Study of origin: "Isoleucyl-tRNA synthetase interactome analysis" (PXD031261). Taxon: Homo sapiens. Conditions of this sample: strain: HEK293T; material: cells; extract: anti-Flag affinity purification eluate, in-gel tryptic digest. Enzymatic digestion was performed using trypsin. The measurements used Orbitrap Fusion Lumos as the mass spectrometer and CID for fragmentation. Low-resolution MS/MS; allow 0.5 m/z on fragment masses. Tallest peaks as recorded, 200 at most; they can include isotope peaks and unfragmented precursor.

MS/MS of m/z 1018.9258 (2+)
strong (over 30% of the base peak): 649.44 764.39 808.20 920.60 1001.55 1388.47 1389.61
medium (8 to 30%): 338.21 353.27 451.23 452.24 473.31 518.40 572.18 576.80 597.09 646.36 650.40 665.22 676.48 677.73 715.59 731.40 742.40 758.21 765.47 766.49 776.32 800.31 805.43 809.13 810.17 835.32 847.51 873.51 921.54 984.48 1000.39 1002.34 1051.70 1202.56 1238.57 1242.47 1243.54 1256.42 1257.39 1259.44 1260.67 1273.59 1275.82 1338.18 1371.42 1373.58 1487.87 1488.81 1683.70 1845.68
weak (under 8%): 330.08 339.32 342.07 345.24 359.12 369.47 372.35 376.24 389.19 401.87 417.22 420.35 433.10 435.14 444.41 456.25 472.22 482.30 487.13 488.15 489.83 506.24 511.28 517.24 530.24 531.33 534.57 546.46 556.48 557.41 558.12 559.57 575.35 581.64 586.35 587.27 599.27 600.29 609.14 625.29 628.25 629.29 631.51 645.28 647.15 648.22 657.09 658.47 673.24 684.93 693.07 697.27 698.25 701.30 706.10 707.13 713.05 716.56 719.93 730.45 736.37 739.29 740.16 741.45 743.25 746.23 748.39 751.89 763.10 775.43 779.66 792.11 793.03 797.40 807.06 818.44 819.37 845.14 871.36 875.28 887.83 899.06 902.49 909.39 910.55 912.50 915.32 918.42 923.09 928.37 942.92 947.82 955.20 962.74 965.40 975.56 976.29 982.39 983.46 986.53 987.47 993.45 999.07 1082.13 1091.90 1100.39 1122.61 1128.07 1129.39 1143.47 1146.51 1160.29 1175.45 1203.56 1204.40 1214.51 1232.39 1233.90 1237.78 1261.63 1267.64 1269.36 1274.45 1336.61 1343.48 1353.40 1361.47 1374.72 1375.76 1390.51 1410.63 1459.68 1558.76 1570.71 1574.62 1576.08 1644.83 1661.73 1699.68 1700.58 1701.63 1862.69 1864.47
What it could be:
1. IDM[+15.9949]SSNNGC[+47.9847]MRDPTLYR (prob. 90%)
Modified residues: oxidation on M3 and trioxidation on C9; Chemical formula: C79H129N25O32S3
Peak labels:
y5 649.44
y6 764.39
b12 M+1 1389.61
b12 1388.47
y7 920.60
y6 M+1 765.47
y5 M+1 650.40
y7 M+1 921.54
y9 1202.56
b11 1273.59
y2 338.21
y11 1373.58
b8 835.32
b11-NH3 1256.42
y3 451.23
y10 1259.44
b11-NH3 M+1 1257.39
y8 1051.70
b12-NH3 1371.42
b16-NH3 1845.68
b6-H2O 646.36
y10-NH3 1242.47
y13 1574.62
b15 1699.68
y11 M+1 1374.72
y14 1661.73
b11 M+1 1274.45
b3 376.24
b15 M+1 1700.58
b16 1862.69
y9 M+1 1203.56
b10-NH3 1100.39
y7-H2O 902.49